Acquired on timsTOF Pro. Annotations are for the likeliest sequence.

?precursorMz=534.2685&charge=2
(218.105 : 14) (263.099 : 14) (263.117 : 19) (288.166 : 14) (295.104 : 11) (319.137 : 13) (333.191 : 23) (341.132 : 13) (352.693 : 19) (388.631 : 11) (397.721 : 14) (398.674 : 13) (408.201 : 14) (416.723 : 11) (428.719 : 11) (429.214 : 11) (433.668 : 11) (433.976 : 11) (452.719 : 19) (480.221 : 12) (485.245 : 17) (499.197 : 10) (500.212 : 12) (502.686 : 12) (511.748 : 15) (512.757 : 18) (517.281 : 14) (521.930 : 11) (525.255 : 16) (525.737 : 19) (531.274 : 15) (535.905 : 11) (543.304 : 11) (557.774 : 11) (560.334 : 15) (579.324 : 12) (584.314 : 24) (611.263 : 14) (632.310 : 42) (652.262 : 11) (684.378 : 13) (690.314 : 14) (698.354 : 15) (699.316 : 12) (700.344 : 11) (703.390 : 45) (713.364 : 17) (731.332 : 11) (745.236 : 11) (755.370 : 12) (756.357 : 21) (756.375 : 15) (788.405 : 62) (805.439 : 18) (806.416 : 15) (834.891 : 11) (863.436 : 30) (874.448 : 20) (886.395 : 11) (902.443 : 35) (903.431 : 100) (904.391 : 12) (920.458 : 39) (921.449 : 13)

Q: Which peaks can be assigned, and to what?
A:
y7 806.416
y8 863.436
y9 920.458
b6 632.310
b8 788.405
b9 902.443
y2-NH3 263.099
y3-H2O 319.137
y6-NH3 690.314
y9-NH3 903.431
a9 874.448

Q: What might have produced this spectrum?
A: FGGVRDVGNF, almost certain

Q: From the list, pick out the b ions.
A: b6, b8 and b9.

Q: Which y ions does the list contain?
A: y7, y8 and y9.

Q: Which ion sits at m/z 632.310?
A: Peak at m/z 632.310, assigned b6: the first 6 residues (FGGVRD), charge 1+.

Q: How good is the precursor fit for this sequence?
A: m/z (calc) = 534.2671; error = +2.7 ppm.